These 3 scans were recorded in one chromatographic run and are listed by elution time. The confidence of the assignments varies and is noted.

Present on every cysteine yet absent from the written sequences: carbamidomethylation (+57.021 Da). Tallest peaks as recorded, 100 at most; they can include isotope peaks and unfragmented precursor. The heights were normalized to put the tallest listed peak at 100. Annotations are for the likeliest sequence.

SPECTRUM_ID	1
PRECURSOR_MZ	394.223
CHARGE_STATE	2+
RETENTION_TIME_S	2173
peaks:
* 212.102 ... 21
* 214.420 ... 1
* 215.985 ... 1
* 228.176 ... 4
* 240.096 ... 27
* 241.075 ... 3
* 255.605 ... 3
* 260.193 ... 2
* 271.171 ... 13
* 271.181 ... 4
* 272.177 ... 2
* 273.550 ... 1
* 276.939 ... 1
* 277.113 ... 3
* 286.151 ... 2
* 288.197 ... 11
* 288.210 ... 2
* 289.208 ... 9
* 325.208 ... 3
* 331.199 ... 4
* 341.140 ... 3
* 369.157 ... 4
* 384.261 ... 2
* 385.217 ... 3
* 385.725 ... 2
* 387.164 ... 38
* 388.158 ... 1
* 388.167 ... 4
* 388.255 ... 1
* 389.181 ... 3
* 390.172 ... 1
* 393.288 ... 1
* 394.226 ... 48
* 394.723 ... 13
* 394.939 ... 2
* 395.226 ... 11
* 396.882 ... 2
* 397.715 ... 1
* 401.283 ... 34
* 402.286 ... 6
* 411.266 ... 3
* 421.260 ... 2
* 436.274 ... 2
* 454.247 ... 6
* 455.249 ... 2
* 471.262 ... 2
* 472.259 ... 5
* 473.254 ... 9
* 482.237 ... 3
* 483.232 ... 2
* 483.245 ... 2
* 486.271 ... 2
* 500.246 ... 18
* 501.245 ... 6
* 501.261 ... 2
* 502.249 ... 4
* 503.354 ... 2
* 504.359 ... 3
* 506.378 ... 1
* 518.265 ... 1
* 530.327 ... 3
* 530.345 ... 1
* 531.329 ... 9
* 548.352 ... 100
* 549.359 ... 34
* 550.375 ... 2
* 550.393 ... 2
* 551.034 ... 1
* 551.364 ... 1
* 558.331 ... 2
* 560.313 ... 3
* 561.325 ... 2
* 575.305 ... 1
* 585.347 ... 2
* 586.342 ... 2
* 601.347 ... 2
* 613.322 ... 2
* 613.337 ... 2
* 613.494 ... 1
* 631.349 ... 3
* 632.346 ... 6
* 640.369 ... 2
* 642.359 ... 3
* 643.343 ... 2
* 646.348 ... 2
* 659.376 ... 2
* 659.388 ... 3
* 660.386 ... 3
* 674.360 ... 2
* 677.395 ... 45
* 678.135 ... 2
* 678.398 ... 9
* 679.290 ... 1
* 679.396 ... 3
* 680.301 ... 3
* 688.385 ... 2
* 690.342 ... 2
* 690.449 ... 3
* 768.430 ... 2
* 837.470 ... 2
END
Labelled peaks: nothing assigned
Peptide: unknown
Neutral mass: 786.431 Da

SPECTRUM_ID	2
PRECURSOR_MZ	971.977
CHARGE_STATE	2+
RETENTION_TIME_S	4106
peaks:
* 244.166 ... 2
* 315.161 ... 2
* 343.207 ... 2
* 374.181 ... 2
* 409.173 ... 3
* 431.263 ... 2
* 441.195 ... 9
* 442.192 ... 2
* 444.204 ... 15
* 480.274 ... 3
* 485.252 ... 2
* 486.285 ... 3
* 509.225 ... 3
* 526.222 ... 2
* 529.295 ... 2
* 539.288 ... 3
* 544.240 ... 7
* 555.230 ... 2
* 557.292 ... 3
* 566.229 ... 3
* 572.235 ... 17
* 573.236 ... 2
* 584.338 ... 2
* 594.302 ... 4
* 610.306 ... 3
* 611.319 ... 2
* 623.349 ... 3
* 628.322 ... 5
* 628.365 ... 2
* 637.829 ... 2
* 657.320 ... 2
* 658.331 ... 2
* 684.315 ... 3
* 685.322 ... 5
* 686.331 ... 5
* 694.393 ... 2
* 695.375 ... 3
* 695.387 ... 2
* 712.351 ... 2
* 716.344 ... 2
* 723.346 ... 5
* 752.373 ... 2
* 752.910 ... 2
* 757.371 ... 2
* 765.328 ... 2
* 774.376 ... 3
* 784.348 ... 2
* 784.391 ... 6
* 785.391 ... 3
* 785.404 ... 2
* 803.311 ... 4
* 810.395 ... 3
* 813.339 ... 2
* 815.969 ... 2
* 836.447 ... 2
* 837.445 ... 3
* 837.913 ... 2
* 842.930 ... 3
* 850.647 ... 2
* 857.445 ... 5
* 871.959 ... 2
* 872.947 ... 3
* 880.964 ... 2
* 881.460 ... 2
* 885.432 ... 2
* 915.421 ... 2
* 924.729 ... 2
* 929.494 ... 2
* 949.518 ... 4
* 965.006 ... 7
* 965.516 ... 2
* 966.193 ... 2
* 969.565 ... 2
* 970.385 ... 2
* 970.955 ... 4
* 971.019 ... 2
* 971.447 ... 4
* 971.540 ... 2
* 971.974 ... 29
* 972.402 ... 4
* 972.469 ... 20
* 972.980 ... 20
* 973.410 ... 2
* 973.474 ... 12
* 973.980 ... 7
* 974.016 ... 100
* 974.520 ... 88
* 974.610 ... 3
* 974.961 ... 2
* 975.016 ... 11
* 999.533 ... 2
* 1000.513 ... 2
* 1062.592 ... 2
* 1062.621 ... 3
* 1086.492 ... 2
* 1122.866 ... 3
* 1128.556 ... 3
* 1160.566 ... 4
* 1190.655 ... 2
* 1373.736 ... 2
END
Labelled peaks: 244.166 = y2, 441.195 = b4, 486.285 = y4, 544.240 = a5, 572.235 = b5, 573.236 = b5 iso1, 623.349 = y5, 685.322 = b6, 694.393 = y6, 784.391 = b7, 785.391 = b7 iso1, 837.913 = y15(2+), 857.445 = y7, 971.974 = precursor(2+), 972.469 = precursor(2+) iso1, 999.533 = y9, 1086.492 = b10
Peptide: (+26.02)-IEGDMIVCAAYAHELPK, 90%
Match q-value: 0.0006
Neutral mass: 1941.939 Da
Order taken from the database: I1-E2, G3-D4, E14-L15, P16-K17

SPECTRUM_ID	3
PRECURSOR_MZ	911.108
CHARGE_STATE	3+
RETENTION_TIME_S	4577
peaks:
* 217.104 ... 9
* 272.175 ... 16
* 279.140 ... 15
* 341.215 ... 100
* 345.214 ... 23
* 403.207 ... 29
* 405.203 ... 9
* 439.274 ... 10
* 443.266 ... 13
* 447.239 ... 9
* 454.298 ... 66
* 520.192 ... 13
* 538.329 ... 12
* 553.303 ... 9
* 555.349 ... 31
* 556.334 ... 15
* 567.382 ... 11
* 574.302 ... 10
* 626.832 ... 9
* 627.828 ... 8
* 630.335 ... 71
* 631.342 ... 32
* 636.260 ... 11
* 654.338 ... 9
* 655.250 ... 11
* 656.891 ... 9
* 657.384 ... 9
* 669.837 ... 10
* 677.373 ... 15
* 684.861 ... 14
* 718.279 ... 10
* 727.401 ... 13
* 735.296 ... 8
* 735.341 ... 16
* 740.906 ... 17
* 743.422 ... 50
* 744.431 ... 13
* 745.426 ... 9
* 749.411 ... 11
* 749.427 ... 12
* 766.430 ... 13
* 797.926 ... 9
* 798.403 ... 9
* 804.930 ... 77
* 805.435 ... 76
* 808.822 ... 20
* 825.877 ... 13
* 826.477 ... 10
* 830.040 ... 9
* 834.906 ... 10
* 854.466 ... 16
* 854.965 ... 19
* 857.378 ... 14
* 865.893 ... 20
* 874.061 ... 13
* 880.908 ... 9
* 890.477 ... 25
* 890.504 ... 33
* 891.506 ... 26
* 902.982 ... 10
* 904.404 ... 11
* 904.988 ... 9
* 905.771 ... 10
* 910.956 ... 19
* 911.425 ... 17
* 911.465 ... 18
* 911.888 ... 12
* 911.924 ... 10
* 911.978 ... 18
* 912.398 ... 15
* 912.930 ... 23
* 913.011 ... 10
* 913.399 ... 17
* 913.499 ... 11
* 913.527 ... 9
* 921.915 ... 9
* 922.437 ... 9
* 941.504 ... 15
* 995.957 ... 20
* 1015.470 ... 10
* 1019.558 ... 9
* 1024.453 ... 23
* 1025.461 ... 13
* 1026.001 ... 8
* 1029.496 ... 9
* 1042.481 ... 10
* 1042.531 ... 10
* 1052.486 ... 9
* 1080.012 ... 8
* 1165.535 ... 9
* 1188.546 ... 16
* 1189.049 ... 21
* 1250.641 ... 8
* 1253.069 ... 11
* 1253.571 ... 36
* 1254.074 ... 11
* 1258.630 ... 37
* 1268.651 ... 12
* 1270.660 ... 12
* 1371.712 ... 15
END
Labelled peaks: 272.175 = y2, 341.215 = internal LGAV, 403.207 = y3, 538.329 = b5-18, 556.334 = b5, 574.302 = y10(2+), 630.335 = y6, 631.342 = y6 iso1, 735.341 = b12(2+), 743.422 = y7, 744.431 = y7 iso1, 857.378 = b14(2+), 890.504 = y8, 891.506 = y8 iso1, 1015.470 = y17-18(2+), 1024.453 = y17(2+), 1042.481 = b17-18(2+), 1080.012 = b18(2+), 1188.546 = y20(2+), 1189.049 = y20(2+) iso1, 1253.069 = y21(2+)
Peptide: LLESLQEN(+0.98)HFQEDEQFLGAVMPR, 75%; or LLESLQENHFQ(+0.98)EDEQFLGAVMPR, 15%
Positional isomers that this scan does not fully resolve.
Neutral mass: 2730.302 Da

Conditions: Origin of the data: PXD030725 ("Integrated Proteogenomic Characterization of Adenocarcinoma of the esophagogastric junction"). Sample origin: Homo sapiens. Experimental condition: material: esophagogastric junction tissue. Proteins were digested with trypsin. Data acquired on autoflex.